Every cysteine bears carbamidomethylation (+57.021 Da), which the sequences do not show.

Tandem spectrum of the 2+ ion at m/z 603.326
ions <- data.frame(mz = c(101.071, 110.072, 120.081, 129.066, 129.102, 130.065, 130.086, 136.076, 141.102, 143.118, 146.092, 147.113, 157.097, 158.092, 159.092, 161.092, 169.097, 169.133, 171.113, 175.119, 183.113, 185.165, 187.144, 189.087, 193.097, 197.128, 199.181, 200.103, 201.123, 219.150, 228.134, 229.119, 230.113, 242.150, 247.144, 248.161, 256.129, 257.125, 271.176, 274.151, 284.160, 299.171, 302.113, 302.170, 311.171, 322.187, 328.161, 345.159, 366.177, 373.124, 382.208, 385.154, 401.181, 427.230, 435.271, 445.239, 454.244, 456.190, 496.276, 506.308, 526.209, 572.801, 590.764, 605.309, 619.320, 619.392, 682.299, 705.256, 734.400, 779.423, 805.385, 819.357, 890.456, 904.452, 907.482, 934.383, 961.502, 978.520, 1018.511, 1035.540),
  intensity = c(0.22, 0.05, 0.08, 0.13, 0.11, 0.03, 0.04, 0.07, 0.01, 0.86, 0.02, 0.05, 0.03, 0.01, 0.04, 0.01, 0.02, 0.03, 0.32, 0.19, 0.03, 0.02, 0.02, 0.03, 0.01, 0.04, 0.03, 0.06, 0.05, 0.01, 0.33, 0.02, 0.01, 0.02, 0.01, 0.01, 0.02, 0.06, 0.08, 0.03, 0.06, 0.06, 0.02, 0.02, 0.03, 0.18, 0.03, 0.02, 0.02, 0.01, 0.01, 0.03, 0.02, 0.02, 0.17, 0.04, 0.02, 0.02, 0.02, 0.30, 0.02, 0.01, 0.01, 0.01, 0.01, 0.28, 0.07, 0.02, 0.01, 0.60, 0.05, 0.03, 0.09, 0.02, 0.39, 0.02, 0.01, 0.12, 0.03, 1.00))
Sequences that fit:
1. AVGAQCLALFR	99%
PTMs: only the fixed ones | Explained intensity: 81% | Cleavages seen: 9 of 10 | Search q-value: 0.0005 | Precursor neutral mass: 1204.637 Da | Order not shown by the fragments: A1-V2
Fragment assignments: 101.071 is Imm-Q, 120.081 is Imm-F, 129.066 is int GA, 129.102 is int VG-CO, 143.118 is a2, 157.097 is int VG, 158.092 is y1-NH3, 171.113 is b2, 175.119 is y1, 200.103 is int AQ, 228.134 is b3, 257.125 is int GAQ, 271.176 is a4, 299.171 is b4, 322.187 is y2, 345.159 is int CLA, 427.230 is b5, 435.271 is y3, 454.244 is y7++, 506.308 is y4, 619.392 is y5, 779.423 is y6, 890.456 is y7-NH3, 907.482 is y7, 978.520 is y8, 1018.511 is y9-NH3, 1035.540 is y9

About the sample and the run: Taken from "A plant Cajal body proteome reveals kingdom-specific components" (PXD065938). The biological source of the sample is Nicotiana benthamiana. Recorded for this sample: material: leaf; extract: streptavidin-enriched biotinylated proteins; treatment: biotin labelling; method: Q Exactive HF, top7; pooled peak list. Proteolysis was carried out with trypsin. Where isotope peaks gave a fragment's charge, it was converted to its singly charged m/z.